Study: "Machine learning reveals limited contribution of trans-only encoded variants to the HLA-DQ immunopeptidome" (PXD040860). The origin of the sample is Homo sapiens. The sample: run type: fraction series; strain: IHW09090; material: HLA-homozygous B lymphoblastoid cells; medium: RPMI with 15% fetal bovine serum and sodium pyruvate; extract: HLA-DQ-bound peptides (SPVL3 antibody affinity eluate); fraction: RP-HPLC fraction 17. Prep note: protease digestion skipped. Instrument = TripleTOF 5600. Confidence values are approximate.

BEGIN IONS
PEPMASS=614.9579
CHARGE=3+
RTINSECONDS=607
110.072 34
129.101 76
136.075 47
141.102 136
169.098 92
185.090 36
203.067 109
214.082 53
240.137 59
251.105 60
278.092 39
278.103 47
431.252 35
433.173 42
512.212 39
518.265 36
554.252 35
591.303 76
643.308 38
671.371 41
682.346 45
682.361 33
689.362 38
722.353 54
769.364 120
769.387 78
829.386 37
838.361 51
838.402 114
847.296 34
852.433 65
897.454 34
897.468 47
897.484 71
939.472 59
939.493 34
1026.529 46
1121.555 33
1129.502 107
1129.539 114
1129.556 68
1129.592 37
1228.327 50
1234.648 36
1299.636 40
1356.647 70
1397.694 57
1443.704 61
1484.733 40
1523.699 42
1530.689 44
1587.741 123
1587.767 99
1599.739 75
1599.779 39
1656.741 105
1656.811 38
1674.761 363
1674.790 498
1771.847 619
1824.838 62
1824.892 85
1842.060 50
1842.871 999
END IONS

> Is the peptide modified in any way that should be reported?
No.

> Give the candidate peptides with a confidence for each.
APSGSSGGICEKSKLYSDG (prob. 0.99)

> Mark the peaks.
278.103 y3 +SDG, 554.252 y5 +LY, 682.346 y6 +K, 769.364 y7 +S, 897.468 y8 +K, 1026.529 y9 +E, 1129.502 y10 +C, 1299.636 y12 +GI, 1356.647 y13 +G, 1443.704 y14 +S, 722.353 y14^2, 1530.689 y15 +S, 1587.741 y16 +G, 1674.761 y17 +S, 1771.847 y18 +P, 169.098 b2 +AP, 1656.741 y17-H2O, 829.386 y17-NH3^2, 141.102 a2, 1842.871 prec, 136.075 Y immonium

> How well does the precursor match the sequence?
The mass error is +2.9 ppm, as the calculated m/z is 614.9561.

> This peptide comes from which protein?
Disintegrin and metalloproteinase domain-containing protein 10 (ADAM10, O14672), residues 335 to 353.

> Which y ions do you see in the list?
y3, y5, y6, y7, y8, y9, y10, y12, y13, y14, y15, y16, y17 and y18.